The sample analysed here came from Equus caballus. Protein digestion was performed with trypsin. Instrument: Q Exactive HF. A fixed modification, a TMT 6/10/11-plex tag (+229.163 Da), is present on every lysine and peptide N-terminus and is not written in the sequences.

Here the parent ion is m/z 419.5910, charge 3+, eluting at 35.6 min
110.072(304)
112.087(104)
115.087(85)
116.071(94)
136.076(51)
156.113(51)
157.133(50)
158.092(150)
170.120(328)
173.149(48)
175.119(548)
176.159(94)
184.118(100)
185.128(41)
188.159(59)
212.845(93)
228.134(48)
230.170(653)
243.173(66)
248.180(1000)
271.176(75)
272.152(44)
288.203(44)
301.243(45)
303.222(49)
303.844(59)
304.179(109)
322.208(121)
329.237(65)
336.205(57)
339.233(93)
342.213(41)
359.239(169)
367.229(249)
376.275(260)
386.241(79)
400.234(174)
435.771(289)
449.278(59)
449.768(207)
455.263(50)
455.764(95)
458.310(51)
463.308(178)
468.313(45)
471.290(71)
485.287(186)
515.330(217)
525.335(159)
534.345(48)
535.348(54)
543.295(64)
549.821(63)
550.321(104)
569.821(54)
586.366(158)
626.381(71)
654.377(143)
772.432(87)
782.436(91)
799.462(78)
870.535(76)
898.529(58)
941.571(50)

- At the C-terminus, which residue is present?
  Arginine, i.e. R.

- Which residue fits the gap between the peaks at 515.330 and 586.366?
  Peak-to-peak difference 71.036; matches alanine (A), residue mass 71.037.

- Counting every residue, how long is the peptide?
  Its length is 10 residues.

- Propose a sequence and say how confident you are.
  1. VRGEAGVALR | firm, 99%

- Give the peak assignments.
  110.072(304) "unknown"
112.087(104) "imm R-NH3"
115.087(85) "unknown"
116.071(94) "unknown"
136.076(51) "unknown"
156.113(51) "unknown"
157.133(50) "unknown"
158.092(150) "y1-NH3"
170.120(328) "unknown"
173.149(48) "unknown"
175.119(548) "y1"
176.159(94) "unknown"
184.118(100) "unknown"
185.128(41) "unknown"
188.159(59) "unknown"
212.845(93) "unknown"
228.134(48) "AGV internal"
230.170(653) "tag ion"
243.173(66) "b2++"
248.180(1000) "unknown"
271.176(75) "y2-NH3"
272.152(44) "unknown"
288.203(44) "y2"
301.243(45) "a1"
303.222(49) "unknown"
303.844(59) "unknown"
304.179(109) "unknown"
322.208(121) "unknown"
329.237(65) "b1"
336.205(57) "b4++"
339.233(93) "unknown"
342.213(41) "y3-NH3"
359.239(169) "y3"
367.229(249) "unknown"
376.275(260) "unknown"
386.241(79) "unknown"
400.234(174) "b6++"
435.771(289) "unknown"
449.278(59) "unknown"
449.768(207) "b7++"
455.263(50) "unknown"
455.764(95) "y9-H2O++"
458.310(51) "y4"
463.308(178) "unknown"
468.313(45) "b2-NH3"
471.290(71) "unknown"
485.287(186) "b8++"
515.330(217) "y5"
525.335(159) "b3-NH3"
534.345(48) "unknown"
535.348(54) "unknown"
543.295(64) "unknown"
549.821(63) "unknown"
550.321(104) "unknown"
569.821(54) "unknown"
586.366(158) "y6"
626.381(71) "unknown"
654.377(143) "b4-NH3"
772.432(87) "y8"
782.436(91) "b6-NH3"
799.462(78) "b6"
870.535(76) "a7"
898.529(58) "b7"
941.571(50) "unknown"

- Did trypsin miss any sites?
  Yes, 1: after R2.